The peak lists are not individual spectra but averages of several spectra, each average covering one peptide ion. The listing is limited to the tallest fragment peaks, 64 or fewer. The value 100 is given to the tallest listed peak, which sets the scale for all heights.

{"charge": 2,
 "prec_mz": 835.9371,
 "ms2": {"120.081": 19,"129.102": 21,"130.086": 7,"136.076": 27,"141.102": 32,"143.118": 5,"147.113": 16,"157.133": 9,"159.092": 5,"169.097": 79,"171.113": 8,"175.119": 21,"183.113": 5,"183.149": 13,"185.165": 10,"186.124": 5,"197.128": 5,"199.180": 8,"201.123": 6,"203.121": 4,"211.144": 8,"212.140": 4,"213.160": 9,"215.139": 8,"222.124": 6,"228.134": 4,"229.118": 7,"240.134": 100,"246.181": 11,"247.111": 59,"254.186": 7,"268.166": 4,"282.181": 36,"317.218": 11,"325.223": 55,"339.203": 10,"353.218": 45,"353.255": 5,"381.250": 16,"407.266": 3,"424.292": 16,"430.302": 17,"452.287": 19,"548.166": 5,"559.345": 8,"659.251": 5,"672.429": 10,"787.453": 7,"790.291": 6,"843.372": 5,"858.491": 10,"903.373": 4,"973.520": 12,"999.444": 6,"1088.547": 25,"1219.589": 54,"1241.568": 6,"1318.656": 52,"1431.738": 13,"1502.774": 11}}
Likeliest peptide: APAIVMDDADLELAVK 75%; or APAIVMDDADIELAVK 20%
Annotated peaks (first sequence): 129.102 -> y1-H2O, 130.086 -> y1-NH3, 141.102 -> a2, 143.118 -> int(AV-CO), 147.113 -> y1, 169.097 -> b2, 171.113 -> int(AV), 185.165 -> int(IV-CO), 201.123 -> int(DL-CO), 212.140 -> a3, 213.160 -> int(IV), 222.124 -> b3-H2O, 229.118 -> int(DL), 240.134 -> b3, 246.181 -> y2, 282.181 -> int(PAI), 317.218 -> y3, 325.223 -> a4, 353.218 -> b4, 381.250 -> int(PAIV), 424.292 -> a5, 430.302 -> y4, 452.287 -> b5, 559.345 -> y5, 672.429 -> y6, 787.453 -> y7, 858.491 -> y8, 973.520 -> y9, 999.444 -> b10, 1088.547 -> y10, 1219.589 -> y11, 1241.568 -> b12, 1318.656 -> y12, 1431.738 -> y13, 1502.774 -> y14

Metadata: organism=Escherichia coli. Fragmentation | HCD.